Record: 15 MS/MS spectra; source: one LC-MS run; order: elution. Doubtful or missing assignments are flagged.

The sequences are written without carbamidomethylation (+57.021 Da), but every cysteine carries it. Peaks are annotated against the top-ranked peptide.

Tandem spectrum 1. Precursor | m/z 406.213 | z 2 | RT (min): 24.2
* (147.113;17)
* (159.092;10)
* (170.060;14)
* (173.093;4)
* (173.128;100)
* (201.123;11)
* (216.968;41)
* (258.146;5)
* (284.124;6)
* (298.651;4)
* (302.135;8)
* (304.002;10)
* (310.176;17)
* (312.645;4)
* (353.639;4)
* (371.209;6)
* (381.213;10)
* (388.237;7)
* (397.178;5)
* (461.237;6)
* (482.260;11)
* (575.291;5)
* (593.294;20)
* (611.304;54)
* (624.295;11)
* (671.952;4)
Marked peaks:
| m/z | ion |
|---|---|
| 173.13 | a2 |
| 611.30 | y5 |
| 593.29 | y5-H2O |
| 310.18 | y2 |
| 147.11 | y1 |
| 482.26 | y4 |
| 201.12 | b2 |
| 381.21 | y3 |
| 302.14 | int ETA |
| 284.12 | int ETA-H2O |
| 173.09 | int TA |
First choice: SIETAYK (very likely)
Chemical formula: C36H58N8O13
Cleavages seen: 5 of 6
From protein: NADH dehydrogenase [ubiquinone] 1 alpha subcomplex subunit 10, mitochondrial (ndufa10, Q6PBM0)

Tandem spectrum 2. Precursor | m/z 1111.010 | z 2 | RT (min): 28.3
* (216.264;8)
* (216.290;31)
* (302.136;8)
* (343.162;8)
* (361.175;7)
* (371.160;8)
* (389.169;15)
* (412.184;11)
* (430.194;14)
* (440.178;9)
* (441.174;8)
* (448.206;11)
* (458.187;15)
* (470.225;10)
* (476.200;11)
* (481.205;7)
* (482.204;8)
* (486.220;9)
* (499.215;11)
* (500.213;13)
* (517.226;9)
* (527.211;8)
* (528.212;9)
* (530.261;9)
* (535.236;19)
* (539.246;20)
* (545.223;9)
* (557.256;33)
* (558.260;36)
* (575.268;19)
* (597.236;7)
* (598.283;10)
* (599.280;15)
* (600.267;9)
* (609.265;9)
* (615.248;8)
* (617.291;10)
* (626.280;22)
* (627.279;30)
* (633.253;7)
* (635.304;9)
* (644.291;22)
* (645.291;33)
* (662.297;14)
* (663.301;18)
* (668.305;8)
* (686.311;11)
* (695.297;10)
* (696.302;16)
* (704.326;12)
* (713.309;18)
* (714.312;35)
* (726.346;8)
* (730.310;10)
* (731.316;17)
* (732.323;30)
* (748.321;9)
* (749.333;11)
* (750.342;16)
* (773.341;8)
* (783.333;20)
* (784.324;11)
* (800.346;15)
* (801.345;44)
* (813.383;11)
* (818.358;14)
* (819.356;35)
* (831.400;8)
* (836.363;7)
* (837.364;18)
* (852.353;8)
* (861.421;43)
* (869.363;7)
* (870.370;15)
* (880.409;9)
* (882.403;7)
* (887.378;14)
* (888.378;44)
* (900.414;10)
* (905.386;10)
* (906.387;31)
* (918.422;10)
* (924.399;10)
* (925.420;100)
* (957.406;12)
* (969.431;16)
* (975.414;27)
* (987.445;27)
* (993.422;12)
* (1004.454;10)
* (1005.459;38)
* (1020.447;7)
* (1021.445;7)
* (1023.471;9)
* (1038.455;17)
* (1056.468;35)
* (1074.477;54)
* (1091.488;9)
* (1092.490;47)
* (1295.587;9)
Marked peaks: nothing assigned
First choice: no peptide assigned

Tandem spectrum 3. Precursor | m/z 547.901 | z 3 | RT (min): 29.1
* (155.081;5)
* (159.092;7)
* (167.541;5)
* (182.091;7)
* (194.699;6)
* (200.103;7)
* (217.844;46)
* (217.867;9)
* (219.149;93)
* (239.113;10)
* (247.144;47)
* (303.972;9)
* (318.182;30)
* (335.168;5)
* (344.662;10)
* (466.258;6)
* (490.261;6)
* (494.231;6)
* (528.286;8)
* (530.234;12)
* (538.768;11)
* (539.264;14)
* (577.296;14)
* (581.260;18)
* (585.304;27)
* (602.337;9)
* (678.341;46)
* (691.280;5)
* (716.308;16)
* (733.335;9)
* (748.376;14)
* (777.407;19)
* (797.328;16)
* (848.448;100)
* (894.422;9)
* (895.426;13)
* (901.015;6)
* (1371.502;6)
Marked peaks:
| m/z | ion |
|---|---|
| 581.26 | y5 |
| 797.33 | y7 |
| 716.31 | b6 |
| 530.23 | b5 |
| 239.11 | b2 |
| 733.34 | y7-CH4SO |
| 159.09 | immonium W |
| 494.23 | y4 |
First choice: THAYGWESESAM[Oxidation]EK (very likely)
Chemical formula: C70H100N18O26S
Cleavages seen: 6 of 13
From protein: Cysteine desulfurase (nfs1, Q1LYQ9)
Likely co-fragmented peptide: FVAVTSSNAAK/2 at m/z 547.80, with b2 247.14, b3 318.18, y5 490.26, y6 577.30, y7 678.34, y8 777.41, y9 848.45

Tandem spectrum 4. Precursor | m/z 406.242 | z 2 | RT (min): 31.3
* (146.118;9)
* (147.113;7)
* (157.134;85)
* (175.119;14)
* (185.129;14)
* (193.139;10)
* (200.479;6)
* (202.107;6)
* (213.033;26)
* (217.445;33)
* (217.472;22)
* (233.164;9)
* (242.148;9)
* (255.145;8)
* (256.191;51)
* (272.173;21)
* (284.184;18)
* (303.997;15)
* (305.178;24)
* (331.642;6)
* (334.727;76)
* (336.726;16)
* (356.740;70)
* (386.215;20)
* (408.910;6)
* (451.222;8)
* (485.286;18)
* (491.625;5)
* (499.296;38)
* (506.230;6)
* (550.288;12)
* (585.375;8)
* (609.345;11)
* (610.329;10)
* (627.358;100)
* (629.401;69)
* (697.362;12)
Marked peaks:
| m/z | ion |
|---|---|
| 627.36 | y5 |
| 157.13 | a2 |
| 499.30 | y4 |
| 272.17 | y2 |
| 386.22 | y3 |
| 185.13 | b2 |
| 175.12 | y1 |
| 610.33 | y5-NH3 |
| 255.15 | y2-NH3 |
First choice: AIQLNPR (very likely)
Chemical formula: C35H62N12O10
Cleavages seen: 5 of 6
From protein: Regulator of microtubule dynamics protein 1 (rmdn1, A7MBU4)

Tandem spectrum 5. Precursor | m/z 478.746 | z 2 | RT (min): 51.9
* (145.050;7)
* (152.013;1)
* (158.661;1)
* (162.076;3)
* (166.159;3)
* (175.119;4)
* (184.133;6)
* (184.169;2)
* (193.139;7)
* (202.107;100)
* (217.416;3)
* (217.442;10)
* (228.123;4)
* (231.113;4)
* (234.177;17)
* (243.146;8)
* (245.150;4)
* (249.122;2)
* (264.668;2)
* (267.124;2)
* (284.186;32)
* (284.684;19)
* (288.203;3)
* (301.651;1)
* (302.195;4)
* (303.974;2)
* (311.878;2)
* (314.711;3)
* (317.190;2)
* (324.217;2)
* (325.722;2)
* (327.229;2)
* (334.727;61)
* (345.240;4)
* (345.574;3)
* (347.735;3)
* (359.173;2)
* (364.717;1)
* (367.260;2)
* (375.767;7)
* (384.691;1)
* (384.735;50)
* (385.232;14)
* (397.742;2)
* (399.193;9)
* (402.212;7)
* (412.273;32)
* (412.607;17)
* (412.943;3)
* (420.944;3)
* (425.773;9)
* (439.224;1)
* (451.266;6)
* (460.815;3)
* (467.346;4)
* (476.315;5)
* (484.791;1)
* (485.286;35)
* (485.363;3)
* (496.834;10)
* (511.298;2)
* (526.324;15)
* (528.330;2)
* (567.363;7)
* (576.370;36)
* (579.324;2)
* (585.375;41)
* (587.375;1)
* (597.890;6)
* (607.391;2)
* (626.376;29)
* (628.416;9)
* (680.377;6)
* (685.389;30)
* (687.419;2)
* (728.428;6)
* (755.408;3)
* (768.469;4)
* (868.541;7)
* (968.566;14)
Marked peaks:
| m/z | ion |
|---|---|
| 680.38 | y5 |
| 451.27 | y3 |
| 175.12 | y1 |
| 288.20 | y2 |
| 249.12 | a2 |
| 579.32 | y4 |
First choice: EFTQYLR (likely)

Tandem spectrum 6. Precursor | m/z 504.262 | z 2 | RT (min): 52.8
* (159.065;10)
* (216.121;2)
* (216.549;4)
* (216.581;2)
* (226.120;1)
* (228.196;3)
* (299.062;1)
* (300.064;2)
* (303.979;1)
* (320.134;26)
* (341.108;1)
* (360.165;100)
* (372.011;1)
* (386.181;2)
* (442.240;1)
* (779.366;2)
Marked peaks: nothing assigned
First choice: unassigned

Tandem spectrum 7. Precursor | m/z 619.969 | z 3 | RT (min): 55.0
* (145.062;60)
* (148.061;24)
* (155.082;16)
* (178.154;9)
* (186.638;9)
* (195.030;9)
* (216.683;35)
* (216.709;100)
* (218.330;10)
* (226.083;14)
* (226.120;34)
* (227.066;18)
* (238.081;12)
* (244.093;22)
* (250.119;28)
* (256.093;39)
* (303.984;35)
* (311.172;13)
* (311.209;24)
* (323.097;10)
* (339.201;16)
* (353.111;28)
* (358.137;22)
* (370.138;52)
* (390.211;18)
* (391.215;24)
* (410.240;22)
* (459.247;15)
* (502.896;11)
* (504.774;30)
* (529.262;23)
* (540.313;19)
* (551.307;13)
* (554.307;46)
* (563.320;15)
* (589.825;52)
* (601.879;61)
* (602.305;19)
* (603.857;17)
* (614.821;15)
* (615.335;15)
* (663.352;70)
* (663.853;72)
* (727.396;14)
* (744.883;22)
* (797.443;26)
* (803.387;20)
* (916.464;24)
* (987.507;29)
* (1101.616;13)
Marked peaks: nothing assigned
First choice: none found

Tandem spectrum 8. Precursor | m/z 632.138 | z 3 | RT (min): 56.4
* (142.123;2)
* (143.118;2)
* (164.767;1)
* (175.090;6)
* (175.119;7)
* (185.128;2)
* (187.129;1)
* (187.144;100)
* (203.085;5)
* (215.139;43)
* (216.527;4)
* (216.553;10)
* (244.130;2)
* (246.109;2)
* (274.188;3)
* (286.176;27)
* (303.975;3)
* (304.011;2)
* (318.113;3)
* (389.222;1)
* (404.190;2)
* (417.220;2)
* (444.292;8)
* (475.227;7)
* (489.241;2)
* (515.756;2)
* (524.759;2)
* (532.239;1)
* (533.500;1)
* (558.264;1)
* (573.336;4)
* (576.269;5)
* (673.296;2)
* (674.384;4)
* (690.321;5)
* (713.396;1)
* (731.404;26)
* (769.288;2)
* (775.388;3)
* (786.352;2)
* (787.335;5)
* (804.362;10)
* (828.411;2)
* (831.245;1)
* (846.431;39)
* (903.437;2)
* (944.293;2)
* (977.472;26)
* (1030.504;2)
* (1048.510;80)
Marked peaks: nothing assigned
First choice: unidentified

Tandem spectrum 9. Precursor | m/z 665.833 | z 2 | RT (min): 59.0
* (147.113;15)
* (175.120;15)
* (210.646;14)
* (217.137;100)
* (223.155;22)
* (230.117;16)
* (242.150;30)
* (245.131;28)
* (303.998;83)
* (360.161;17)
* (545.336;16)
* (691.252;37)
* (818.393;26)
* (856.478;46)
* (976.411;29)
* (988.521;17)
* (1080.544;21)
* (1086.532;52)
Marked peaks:
| m/z | ion |
|---|---|
| 217.14 | a2 |
| 1086.53 | y10 |
| 856.48 | y8 |
| 245.13 | b2 |
| 360.16 | b3 |
| 545.34 | y5 |
| 147.11 | y1 |
First choice: MLDDPDVAVEVK (very likely)
Chemical formula: C57H95N13O21S
Cleavages seen: 5 of 11
From protein: Rap1 GTPase-GDP dissociation stimulator 1-B (si:dkey-191g9.5, A0ACD6B6S8)

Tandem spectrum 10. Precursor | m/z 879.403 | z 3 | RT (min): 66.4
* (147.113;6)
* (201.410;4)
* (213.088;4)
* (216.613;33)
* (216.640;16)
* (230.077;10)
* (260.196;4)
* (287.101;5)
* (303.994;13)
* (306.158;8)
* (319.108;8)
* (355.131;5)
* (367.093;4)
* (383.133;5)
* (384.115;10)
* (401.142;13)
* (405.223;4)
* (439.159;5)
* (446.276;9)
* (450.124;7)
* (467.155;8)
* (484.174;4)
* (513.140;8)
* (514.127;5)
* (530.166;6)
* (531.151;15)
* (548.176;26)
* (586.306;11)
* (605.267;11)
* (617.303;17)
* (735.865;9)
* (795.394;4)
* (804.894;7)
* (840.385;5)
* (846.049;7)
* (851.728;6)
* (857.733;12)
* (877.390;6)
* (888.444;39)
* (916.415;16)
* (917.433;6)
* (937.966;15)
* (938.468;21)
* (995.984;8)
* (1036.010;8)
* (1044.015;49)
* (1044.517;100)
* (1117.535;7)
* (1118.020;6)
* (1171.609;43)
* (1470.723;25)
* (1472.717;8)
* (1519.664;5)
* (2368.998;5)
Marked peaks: nothing assigned
First choice: no confident match

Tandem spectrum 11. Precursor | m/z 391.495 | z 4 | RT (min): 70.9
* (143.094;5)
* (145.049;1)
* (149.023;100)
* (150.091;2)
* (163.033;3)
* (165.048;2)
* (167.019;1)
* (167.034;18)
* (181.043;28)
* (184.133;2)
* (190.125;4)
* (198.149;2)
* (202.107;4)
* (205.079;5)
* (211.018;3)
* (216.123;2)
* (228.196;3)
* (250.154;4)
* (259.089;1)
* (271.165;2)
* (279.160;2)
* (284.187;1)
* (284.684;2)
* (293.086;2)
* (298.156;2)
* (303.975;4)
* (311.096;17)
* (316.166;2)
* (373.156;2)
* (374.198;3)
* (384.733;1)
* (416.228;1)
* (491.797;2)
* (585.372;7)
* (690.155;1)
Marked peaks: nothing assigned
First choice: none found

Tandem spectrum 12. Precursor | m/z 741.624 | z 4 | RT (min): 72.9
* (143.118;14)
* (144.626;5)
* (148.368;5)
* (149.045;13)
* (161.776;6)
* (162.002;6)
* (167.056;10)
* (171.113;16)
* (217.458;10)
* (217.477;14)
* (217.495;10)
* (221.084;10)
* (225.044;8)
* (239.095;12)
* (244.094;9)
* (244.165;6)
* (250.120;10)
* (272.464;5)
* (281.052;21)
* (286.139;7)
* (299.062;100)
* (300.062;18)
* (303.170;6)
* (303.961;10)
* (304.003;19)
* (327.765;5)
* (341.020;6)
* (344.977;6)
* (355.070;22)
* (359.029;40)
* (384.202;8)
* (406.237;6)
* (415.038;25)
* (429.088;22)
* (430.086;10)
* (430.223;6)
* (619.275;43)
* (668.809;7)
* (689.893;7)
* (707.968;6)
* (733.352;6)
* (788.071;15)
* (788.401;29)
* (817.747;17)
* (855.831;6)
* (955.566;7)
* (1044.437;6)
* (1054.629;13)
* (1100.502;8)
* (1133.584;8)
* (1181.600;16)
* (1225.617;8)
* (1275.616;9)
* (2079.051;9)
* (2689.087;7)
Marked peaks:
| m/z | ion |
|---|---|
| 788.40 | y21^3 isotope |
| 171.11 | b2 |
| 1181.60 | y21^2 |
| 788.07 | y21^3 |
| 143.12 | a2 |
| 1054.63 | y10 |
| 955.57 | y9 |
| 286.14 | b3 |
| 244.17 | y2 |
First choice: VADQTSPEDDITSHQWVVGENGILKPK (toss-up)

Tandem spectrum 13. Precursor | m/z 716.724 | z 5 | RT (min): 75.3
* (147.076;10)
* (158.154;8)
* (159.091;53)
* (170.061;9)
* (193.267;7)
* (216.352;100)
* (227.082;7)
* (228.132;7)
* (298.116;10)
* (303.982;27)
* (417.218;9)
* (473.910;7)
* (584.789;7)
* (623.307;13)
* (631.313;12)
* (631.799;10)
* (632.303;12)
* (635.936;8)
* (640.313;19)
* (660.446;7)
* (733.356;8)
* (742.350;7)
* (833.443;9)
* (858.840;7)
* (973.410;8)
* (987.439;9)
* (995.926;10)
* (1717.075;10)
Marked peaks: nothing assigned
First choice: none found

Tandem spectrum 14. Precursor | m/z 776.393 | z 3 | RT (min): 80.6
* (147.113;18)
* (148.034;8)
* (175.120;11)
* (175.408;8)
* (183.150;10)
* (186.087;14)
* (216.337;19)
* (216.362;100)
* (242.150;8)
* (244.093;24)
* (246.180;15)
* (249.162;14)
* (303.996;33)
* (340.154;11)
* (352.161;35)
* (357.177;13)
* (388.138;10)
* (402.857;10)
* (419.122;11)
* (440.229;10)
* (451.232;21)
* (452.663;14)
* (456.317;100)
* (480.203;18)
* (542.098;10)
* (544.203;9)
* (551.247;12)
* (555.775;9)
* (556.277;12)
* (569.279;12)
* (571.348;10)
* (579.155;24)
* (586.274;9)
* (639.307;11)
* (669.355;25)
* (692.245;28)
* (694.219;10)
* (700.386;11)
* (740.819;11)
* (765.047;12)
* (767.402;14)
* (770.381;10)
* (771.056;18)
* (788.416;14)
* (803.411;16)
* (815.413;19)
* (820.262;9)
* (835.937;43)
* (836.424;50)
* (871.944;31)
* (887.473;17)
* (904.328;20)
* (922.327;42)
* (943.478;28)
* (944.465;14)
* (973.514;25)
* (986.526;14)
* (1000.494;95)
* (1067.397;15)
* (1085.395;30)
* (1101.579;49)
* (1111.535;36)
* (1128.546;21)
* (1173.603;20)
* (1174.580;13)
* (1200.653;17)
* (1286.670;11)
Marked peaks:
| m/z | ion |
|---|---|
| 835.94 | y15^2 |
| 973.51 | y8 |
| 244.09 | b2 |
| 1173.60 | y10 |
| 803.41 | y6 |
| 357.18 | b3 |
| 639.31 | b7-H2O |
| 175.12 | y1 |
| 1286.67 | y11 |
| 340.15 | b3-NH3 |
| 770.38 | parent-H2O^3 |
| 586.27 | b6 |
First choice: QDLGTAAPASEIAEGLNLHTYR (very likely)
Chemical formula: C100H159N29O35
Cleavages seen: 9 of 21
From protein: ADP-ribosylation factor-like protein 3 (arl3l2, Q6PC43)
Likely co-fragmented peptide: CCEEITEYIQGGADEDPLVK/3 at m/z 776.01, with y1 147.11, y2 246.18, y4 456.32, y5 571.35, b4 579.16, y6 700.39, y7 815.41, b7 922.33, y9 943.48, y10 1000.49, b8 1085.40, y11 1128.55

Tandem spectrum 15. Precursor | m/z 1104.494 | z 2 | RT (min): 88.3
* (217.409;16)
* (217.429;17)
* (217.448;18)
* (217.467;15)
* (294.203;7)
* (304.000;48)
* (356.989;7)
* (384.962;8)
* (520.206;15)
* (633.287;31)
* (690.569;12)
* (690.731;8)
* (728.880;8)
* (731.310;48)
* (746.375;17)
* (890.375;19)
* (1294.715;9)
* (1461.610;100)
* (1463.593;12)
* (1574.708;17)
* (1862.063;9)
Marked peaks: nothing assigned
First choice: no peptide assigned
Some peaks fit a peptide that may have been co-isolated: DFGAEILPPDFDGTGPACDGR/2 at m/z 1103.99, with b5 520.21, b6 633.29, b7 746.38, y9 890.38, y14 1461.61

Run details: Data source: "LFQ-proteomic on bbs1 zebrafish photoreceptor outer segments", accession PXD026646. The biological source of the sample is Danio rerio. Sample conditions: material: photoreceptor outer segments (retina); genotype: wild type sibling; time: adult, 5 months; extract: sucrose gradient enriched outer segments. Protease: trypsin. MS/MS on Q Exactive HF, fragmentation by HCD.